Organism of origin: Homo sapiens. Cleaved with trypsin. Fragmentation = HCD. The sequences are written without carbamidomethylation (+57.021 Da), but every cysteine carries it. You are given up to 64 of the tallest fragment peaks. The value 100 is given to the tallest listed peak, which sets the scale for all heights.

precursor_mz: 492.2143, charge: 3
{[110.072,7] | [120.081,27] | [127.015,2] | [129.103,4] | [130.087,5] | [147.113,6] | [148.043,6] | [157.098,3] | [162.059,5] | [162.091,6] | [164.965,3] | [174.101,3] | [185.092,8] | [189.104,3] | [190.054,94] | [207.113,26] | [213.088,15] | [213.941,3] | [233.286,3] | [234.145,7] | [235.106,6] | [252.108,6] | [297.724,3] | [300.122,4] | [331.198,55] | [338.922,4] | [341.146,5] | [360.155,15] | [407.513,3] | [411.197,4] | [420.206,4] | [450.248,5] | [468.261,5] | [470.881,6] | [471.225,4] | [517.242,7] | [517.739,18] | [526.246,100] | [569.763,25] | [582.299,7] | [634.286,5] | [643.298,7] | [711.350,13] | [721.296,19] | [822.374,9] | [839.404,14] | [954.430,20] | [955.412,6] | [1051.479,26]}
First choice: [Acetyl]-M[Oxidation]FSPDQENHPSK (prob. 99%)
Calculated mass: 1473.6194 Da | Backbone bonds with an ion: 11 of 11 | Protein: E3 ubiquitin-protein ligase pellino homolog 1 (PELI1, Q96FA3) | Residues: 1-12 | Observed mass: 1473.621 Da | Order not fixed by the main ion series: none
Explained peaks:
147.113	y1
234.145	y2
331.198	y3
468.261	y4
582.299	y5
711.350	y6
839.404	y7
420.206	y7++
954.430	y8
1051.479	y9
526.246	y9++
569.763	y10++
643.298	y11++
190.054	b1
129.103	y1-H2O
130.087	y1-NH3
157.098	y3-H2O++
450.248	y4-H2O
822.374	y7-NH3
411.197	y7-H2O++
517.242	y9-H2O++
517.739	y9-NH3++
634.286	y11-H2O++
360.155	b3-CH4SO
162.059	a1
470.881	precursor-CH4SO+++
185.092	internal SP
207.113	internal FS-CO
213.088	internal PD
235.106	internal FS
252.108	internal NH
300.122	internal SPD
341.146	internal PDQ
721.296	internal PDQENH
110.072	imm H
120.081	imm F